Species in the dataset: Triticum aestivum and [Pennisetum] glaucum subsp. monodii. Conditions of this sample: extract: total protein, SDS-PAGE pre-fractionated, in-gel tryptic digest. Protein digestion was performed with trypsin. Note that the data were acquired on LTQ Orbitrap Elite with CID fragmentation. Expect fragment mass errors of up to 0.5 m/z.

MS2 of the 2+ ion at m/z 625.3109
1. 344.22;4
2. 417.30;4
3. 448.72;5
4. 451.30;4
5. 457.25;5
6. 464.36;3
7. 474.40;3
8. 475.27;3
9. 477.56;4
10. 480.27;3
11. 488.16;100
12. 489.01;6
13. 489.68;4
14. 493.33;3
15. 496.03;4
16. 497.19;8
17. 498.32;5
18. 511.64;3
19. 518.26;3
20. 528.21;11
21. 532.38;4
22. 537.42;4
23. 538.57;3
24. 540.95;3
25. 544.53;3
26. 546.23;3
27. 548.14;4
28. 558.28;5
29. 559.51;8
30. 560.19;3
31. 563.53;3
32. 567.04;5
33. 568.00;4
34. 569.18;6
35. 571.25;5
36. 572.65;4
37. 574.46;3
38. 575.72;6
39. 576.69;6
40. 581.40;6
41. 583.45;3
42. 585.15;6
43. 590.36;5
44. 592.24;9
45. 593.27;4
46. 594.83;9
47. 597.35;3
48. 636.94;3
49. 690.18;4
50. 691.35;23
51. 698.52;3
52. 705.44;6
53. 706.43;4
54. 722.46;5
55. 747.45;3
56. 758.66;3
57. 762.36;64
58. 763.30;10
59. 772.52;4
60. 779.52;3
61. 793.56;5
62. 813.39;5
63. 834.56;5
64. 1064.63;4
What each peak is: 488.16 (y4), 559.51 (y5 +A), 722.46 (y6 +Y), 793.56 (y7 +A), 344.22 (b3 +[Acetyl]-ATE), 457.25 (b4 +L), 528.21 (b5 +A), 691.35 (b6 +Y), 762.36 (b7 +A), 489.01 (y4+i), 763.30 (b7+i)
Leading candidate: [Acetyl]-ATELAYAPPM[Oxidation]K
Match confidence: high
Modifications: acetylation on the N-terminus and oxidation on M10
Molecular formula: C56H88N12O18S
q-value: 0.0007
Stretches of unproven order: A1-E3, P8-K11